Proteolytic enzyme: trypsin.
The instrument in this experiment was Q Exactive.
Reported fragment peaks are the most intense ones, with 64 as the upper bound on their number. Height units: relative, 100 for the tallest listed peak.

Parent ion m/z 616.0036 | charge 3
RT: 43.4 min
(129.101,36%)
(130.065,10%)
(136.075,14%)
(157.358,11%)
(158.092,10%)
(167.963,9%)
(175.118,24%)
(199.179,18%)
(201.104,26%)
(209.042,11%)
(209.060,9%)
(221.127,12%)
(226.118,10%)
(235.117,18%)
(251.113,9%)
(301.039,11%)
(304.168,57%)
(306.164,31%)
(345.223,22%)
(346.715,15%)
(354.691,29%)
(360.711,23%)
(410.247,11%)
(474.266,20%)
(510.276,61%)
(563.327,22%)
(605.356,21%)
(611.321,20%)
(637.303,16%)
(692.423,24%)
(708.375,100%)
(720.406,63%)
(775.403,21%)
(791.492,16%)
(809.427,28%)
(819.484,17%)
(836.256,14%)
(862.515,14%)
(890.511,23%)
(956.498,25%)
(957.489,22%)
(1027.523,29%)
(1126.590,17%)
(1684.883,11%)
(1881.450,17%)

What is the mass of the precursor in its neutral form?
The calculation (m/z − 1.00728) × 3 returns 1844.989 Da.

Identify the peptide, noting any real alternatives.
QRPGAPIVAFTPHEGIR
Assignment confidence: 0.99

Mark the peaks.
y1-NH3: 158.092
y1: 175.118
int(PGA): 226.118
int(PH): 235.117
b6^2+: 304.168
y5^2+: 306.164
y3: 345.223
y6^2+: 354.691
b7^2+: 360.711
b8^2+: 410.247
y4: 474.266
b5: 510.276
y5: 611.321
y6: 708.375
b7: 720.406
y7: 809.427
b8: 819.484
b9: 890.511
y8: 956.498
y9: 1027.523
y10: 1126.590